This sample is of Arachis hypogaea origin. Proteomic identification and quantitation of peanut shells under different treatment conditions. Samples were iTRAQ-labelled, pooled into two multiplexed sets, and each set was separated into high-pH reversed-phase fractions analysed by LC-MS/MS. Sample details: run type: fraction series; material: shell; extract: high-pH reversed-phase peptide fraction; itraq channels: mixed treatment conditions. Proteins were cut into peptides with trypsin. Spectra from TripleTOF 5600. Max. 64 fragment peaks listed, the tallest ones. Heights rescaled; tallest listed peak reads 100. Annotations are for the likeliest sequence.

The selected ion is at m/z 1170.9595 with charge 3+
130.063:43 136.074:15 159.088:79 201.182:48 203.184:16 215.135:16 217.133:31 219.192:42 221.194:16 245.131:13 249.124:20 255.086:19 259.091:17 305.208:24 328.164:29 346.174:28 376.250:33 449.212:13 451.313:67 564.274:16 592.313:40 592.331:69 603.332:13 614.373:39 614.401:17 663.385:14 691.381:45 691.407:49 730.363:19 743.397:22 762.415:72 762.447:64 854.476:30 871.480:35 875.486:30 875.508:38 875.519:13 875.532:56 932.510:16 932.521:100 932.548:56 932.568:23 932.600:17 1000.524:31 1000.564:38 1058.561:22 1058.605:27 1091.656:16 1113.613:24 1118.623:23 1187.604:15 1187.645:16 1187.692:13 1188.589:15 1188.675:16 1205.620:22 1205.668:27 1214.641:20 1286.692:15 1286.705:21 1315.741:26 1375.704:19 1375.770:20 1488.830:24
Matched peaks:
- 762.42: b5
- 592.33: b3
- 451.31: y1
- 932.55: b7
- 691.38: b4
- 614.37: y2
- 871.48: y4
- 376.25: b1
- 1000.52: y5
- 328.16: internal PFT-H2O
- 346.17: internal PFT
- 1205.67: b9
- 1488.83: b12
- 1113.61: y6
- 1118.62: b8
- 1286.71: b10-H2O
- 1375.77: b11
- 1214.64: y7
- 1187.65: b9-H2O
- 136.07: Y immonium
- 875.52: b6
Suggested sequence: (itraq8)-ATDVALGWSVALGSPFTFATTLEQEYK(itraq8)
Reliability: secure, 99%
PTMs: an iTRAQ 8-plex tag on the N-terminus and an iTRAQ 8-plex tag on K27; Calculated monoisotopic mass: 3509.8544 Da; Error: +0.7 ppm; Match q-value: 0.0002; Measured neutral mass: 3509.857 Da; Stretches of unproven order: T2-D3, V10-A11, G13-T20, Q24-E25